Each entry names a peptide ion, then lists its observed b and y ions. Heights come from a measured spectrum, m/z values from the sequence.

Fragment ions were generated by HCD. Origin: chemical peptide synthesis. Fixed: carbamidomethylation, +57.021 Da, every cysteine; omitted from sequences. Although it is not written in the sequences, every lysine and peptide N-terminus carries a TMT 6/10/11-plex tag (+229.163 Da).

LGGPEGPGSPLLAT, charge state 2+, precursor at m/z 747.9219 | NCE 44
m/z = 740.414 | h = 100.0 | ion = b6
m/z = 683.393 | h = 71.0 | ion = b5
m/z = 457.297 | h = 48.0 | ion = b3
m/z = 981.520 | h = 32.0 | ion = b9
m/z = 343.254 | h = 20.0 | ion = b1
m/z = 894.488 | h = 18.0 | ion = b8
m/z = 400.276 | h = 15.0 | ion = b2
m/z = 120.066 | h = 5.0 | ion = y1
m/z = 554.350 | h = 5.0 | ion = b4
m/z = 1191.657 | h = 5.0 | ion = b11
m/z = 191.103 | h = 4.0 | ion = y2
m/z = 837.467 | h = 3.0 | ion = b7
m/z = 1078.573 | h = 2.0 | ion = b10
m/z = 514.324 | h = 1.0 | ion = y5

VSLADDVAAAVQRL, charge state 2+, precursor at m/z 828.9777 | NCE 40
m/z = 830.446 | h = 100.0 | ion = b6
m/z = 329.239 | h = 96.0 | ion = b1
m/z = 416.271 | h = 89.0 | ion = b2
m/z = 827.510 | h = 51.0 | ion = y8
m/z = 529.355 | h = 32.0 | ion = b3
m/z = 715.419 | h = 32.0 | ion = b5
m/z = 942.537 | h = 31.0 | ion = y9
m/z = 600.392 | h = 19.0 | ion = b4
m/z = 1000.551 | h = 19.0 | ion = b8
m/z = 1328.717 | h = 19.0 | ion = y13
m/z = 929.514 | h = 17.0 | ion = b7
m/z = 1128.601 | h = 15.0 | ion = y11
m/z = 288.203 | h = 14.0 | ion = y2
m/z = 1071.588 | h = 12.0 | ion = b9
m/z = 728.441 | h = 10.0 | ion = y7
m/z = 1142.625 | h = 9.0 | ion = b10
m/z = 586.367 | h = 8.0 | ion = y5
m/z = 1241.685 | h = 8.0 | ion = y12
m/z = 515.330 | h = 7.0 | ion = y4
m/z = 657.404 | h = 7.0 | ion = y6
m/z = 1057.564 | h = 7.0 | ion = y10
m/z = 132.102 | h = 3.0 | ion = y1
m/z = 763.430 | h = 3.0 | ion = b13^2
m/z = 1369.752 | h = 3.0 | ion = b12

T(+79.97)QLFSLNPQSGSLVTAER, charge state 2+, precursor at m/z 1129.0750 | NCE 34
m/z = 1144.596 | h = 100.0 | ion = y11
m/z = 411.184 | h = 52.0 | ion = b1
m/z = 175.119 | h = 49.0 | ion = y1
m/z = 1258.639 | h = 42.0 | ion = y12
m/z = 1458.755 | h = 35.0 | ion = y14
m/z = 1113.554 | h = 34.0 | ion = b7
m/z = 652.327 | h = 31.0 | ion = b3
m/z = 476.246 | h = 26.0 | ion = y4
m/z = 799.395 | h = 23.0 | ion = b4
m/z = 1605.823 | h = 23.0 | ion = y15
m/z = 832.452 | h = 19.0 | ion = y8
m/z = 1371.723 | h = 17.0 | ion = y13
m/z = 375.199 | h = 14.0 | ion = y3
m/z = 539.243 | h = 14.0 | ion = b2
m/z = 575.315 | h = 13.0 | ion = y5
m/z = 1846.966 | h = 12.0 | ion = y17
m/z = 1718.907 | h = 11.0 | ion = y16
m/z = 1047.543 | h = 9.0 | ion = y10
m/z = 688.399 | h = 8.0 | ion = y6
m/z = 304.162 | h = 6.0 | ion = y2
m/z = 775.431 | h = 6.0 | ion = y7
m/z = 999.511 | h = 6.0 | ion = b6
m/z = 886.427 | h = 4.0 | ion = b5

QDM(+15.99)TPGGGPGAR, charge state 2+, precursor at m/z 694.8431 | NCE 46
m/z = 668.347 | h = 100.0 | ion = y8
m/z = 473.256 | h = 56.0 | ion = b2
m/z = 175.119 | h = 41.0 | ion = y1
m/z = 358.229 | h = 25.0 | ion = b1
m/z = 400.230 | h = 13.0 | ion = y4
m/z = 769.395 | h = 12.0 | ion = y9
m/z = 457.252 | h = 9.0 | ion = y5
m/z = 286.151 | h = 8.0 | ion = y7^2
m/z = 571.295 | h = 8.0 | ion = y7
m/z = 246.156 | h = 4.0 | ion = y2
m/z = 721.339 | h = 4.0 | ion = b4
m/z = 514.273 | h = 3.0 | ion = y6
m/z = 620.291 | h = 3.0 | ion = b3

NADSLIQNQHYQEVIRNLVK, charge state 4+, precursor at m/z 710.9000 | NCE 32
m/z = 745.948 | h = 100.0 | ion = y10^2
m/z = 730.393 | h = 92.9 | ion = b5
m/z = 814.478 | h = 92.9 | ion = y11^2
m/z = 935.528 | h = 57.1 | ion = y13^2
m/z = 843.477 | h = 50.0 | ion = b6
m/z = 376.276 | h = 42.8 | ion = y1
m/z = 664.417 | h = 42.8 | ion = y9^2
m/z = 543.321 | h = 35.7 | ion = y11^3
m/z = 999.558 | h = 35.7 | ion = y14^2
m/z = 617.309 | h = 28.6 | ion = b4
m/z = 878.507 | h = 28.6 | ion = y12^2
m/z = 535.866 | h = 21.4 | ion = y7^2
m/z = 675.852 | h = 21.4 | ion = b10^2
m/z = 704.402 | h = 21.4 | ion = y15^3
m/z = 475.344 | h = 14.3 | ion = y2
m/z = 530.277 | h = 14.3 | ion = b3
m/z = 600.387 | h = 14.3 | ion = y8^2
m/z = 624.021 | h = 14.3 | ion = y13^3
m/z = 666.708 | h = 14.3 | ion = y14^3
m/z = 757.383 | h = 14.3 | ion = b11^2
m/z = 771.108 | h = 14.3 | ion = y17^3
m/z = 789.419 | h = 14.3 | ion = b18^3
m/z = 885.934 | h = 14.3 | ion = b13^2
m/z = 971.536 | h = 14.3 | ion = b7
m/z = 1213.637 | h = 14.3 | ion = b9
m/z = 751.724 | h = 7.1 | ion = b17^3
m/z = 821.413 | h = 7.1 | ion = b12^2
m/z = 822.441 | h = 7.1 | ion = b19^3
m/z = 1085.579 | h = 7.1 | ion = b8

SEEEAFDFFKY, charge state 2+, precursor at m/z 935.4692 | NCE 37
m/z = 1037.463 | h = 100.0 | ion = b7
m/z = 704.330 | h = 64.0 | ion = b4
m/z = 833.476 | h = 50.0 | ion = y4
m/z = 775.367 | h = 47.0 | ion = b5
m/z = 539.339 | h = 45.0 | ion = y2
m/z = 575.287 | h = 45.0 | ion = b3
m/z = 446.245 | h = 38.0 | ion = b2
m/z = 317.202 | h = 26.0 | ion = b1
m/z = 686.407 | h = 25.0 | ion = y3
m/z = 1184.531 | h = 23.0 | ion = b8
m/z = 922.436 | h = 20.0 | ion = b6
m/z = 948.503 | h = 18.0 | ion = y5
m/z = 844.932 | h = 16.0 | ion = b10^2
m/z = 1095.571 | h = 12.0 | ion = y6
m/z = 1166.608 | h = 12.0 | ion = y7
m/z = 1331.599 | h = 11.0 | ion = b9
m/z = 1295.651 | h = 6.0 | ion = y8
m/z = 1424.694 | h = 5.0 | ion = y9
m/z = 1553.736 | h = 4.0 | ion = y10
m/z = 777.372 | h = 1.0 | ion = y10^2

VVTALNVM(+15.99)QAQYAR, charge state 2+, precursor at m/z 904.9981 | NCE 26
m/z = 329.239 | h = 100.0 | ion = b1
m/z = 428.307 | h = 75.0 | ion = b2
m/z = 600.392 | h = 40.0 | ion = b4
m/z = 713.476 | h = 39.0 | ion = b5
m/z = 529.355 | h = 37.0 | ion = b3
m/z = 175.119 | h = 25.0 | ion = y1
m/z = 1480.758 | h = 25.0 | ion = y13
m/z = 926.587 | h = 24.0 | ion = b7
m/z = 1381.689 | h = 24.0 | ion = y12
m/z = 827.519 | h = 22.0 | ion = b6
m/z = 1096.520 | h = 18.0 | ion = y9
m/z = 1209.604 | h = 14.0 | ion = y10
m/z = 1280.642 | h = 12.0 | ion = y11
m/z = 409.219 | h = 9.0 | ion = y3
m/z = 736.374 | h = 9.0 | ion = y6
m/z = 608.315 | h = 8.0 | ion = y5
m/z = 982.477 | h = 8.0 | ion = y8
m/z = 246.156 | h = 7.0 | ion = y2
m/z = 537.278 | h = 7.0 | ion = y4
m/z = 1073.623 | h = 5.0 | ion = b8
m/z = 1272.718 | h = 5.0 | ion = b10
m/z = 1201.681 | h = 4.0 | ion = b9
m/z = 1400.777 | h = 4.0 | ion = b11
m/z = 1634.877 | h = 4.0 | ion = b13
m/z = 1563.840 | h = 2.0 | ion = b12

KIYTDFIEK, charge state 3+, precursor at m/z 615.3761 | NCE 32
m/z = 540.329 | h = 100.0 | ion = b5^2
m/z = 505.318 | h = 28.0 | ion = y2
m/z = 376.276 | h = 22.0 | ion = y1
m/z = 294.218 | h = 19.0 | ion = b1^2
m/z = 613.863 | h = 18.0 | ion = b6^2
m/z = 432.291 | h = 16.0 | ion = b3^2
m/z = 350.760 | h = 15.0 | ion = b2^2
m/z = 618.402 | h = 12.0 | ion = y3
m/z = 587.428 | h = 8.0 | ion = b1
m/z = 482.815 | h = 6.0 | ion = b4^2

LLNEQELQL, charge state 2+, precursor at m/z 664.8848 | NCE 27
m/z = 956.525 | h = 100.0 | ion = b6
m/z = 1069.609 | h = 60.0 | ion = b7
m/z = 260.160 | h = 36.0 | ion = y2
m/z = 827.482 | h = 36.0 | ion = b5
m/z = 699.424 | h = 24.0 | ion = b4
m/z = 570.381 | h = 16.0 | ion = b3
m/z = 456.338 | h = 10.0 | ion = b2
m/z = 373.245 | h = 7.0 | ion = y3
m/z = 343.254 | h = 4.0 | ion = b1
m/z = 132.102 | h = 3.0 | ion = y1
m/z = 1197.668 | h = 3.0 | ion = b8
m/z = 502.287 | h = 2.0 | ion = y4

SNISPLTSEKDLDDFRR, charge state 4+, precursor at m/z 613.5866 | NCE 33
m/z = 239.648 | h = 100.0 | ion = y3^2
m/z = 411.217 | h = 84.0 | ion = y6^2
m/z = 607.662 | h = 76.0 | ion = y13^3
m/z = 631.361 | h = 76.0 | ion = b4
m/z = 544.329 | h = 72.0 | ion = b3
m/z = 431.245 | h = 64.0 | ion = b2
m/z = 910.989 | h = 60.0 | ion = y13^2
m/z = 815.956 | h = 56.0 | ion = b11^2
m/z = 297.161 | h = 44.0 | ion = y4^2
m/z = 805.920 | h = 44.0 | ion = y11^2
m/z = 987.525 | h = 36.0 | ion = b14^2
m/z = 175.119 | h = 32.0 | ion = y1
m/z = 755.397 | h = 20.0 | ion = y10^2
m/z = 930.012 | h = 20.0 | ion = b13^2
m/z = 636.672 | h = 16.0 | ion = y14^3
m/z = 759.742 | h = 16.0 | ion = b16^3
m/z = 478.288 | h = 12.0 | ion = y3
m/z = 537.616 | h = 12.0 | ion = y11^3
m/z = 593.315 | h = 12.0 | ion = y4
m/z = 841.498 | h = 12.0 | ion = b6
m/z = 862.462 | h = 12.0 | ion = y12^2
m/z = 431.909 | h = 8.0 | ion = y8^3
m/z = 647.359 | h = 8.0 | ion = y8^2
m/z = 711.881 | h = 8.0 | ion = y9^2
m/z = 712.381 | h = 8.0 | ion = y16^3
m/z = 954.505 | h = 8.0 | ion = y14^2
m/z = 317.202 | h = 4.0 | ion = b1
m/z = 354.675 | h = 4.0 | ion = y5^2
m/z = 503.933 | h = 4.0 | ion = y10^3
m/z = 708.342 | h = 4.0 | ion = y5
m/z = 821.426 | h = 4.0 | ion = y6